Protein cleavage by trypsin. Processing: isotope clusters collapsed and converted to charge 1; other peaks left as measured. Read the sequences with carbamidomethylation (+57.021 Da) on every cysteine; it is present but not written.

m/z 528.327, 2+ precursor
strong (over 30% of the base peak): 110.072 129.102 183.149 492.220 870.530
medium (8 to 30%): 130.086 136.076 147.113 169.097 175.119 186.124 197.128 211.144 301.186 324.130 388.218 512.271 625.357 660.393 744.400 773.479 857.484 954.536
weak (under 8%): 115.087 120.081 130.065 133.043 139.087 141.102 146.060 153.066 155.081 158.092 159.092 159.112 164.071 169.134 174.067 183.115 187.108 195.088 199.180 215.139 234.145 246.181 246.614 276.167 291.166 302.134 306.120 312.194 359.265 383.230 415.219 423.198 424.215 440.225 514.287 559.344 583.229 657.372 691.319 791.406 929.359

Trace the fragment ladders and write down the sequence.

The precursor ion (m/z 528.327, charge 2+) has a neutral mass of 1054.639 Da.

The y series goes from the C-terminus, and its starting value is water plus a proton (19.018):
y1 147.113: +128.095 = K
y2 246.181: +99.068 = V
y3 359.265: +113.084 = L/I
y5 559.344: +200.079 = a gap consistent with A + E
y6 660.393: +101.049 = T
y7 773.479: +113.086 = L/I
y8 870.530: +97.051 = P
MH+ exceeds the last y ion by 185.12, corresponding to a gap consistent with G + K

Combined: [gap 185.12]PLT[gap 200.079]LVK. These steps give only the mass of each gap. L = Leu or Ile.

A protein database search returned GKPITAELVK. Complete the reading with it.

Gap 185.12 -> GK (185.116)
Gap 200.079 -> AE (200.080)
The whole peptide comes to 1054.639 Da, against 1054.639 measured.

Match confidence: almost certain
Peak labels: 147.113 is y1, 246.181 is y2, 359.265 is y3, 559.344 is y5, 660.393 is y6, 773.479 is y7, 870.530 is y8, 186.124 is b2, 129.102 is y1-H2O, 130.086 is y1-NH3, 169.097 is b2-NH3, 302.134 is int(TAE), 312.194 is int(PIT), 383.230 is int(PITA), 415.219 is int(ITAE), 512.271 is int(PITAE), 625.357 is int(PITAEL)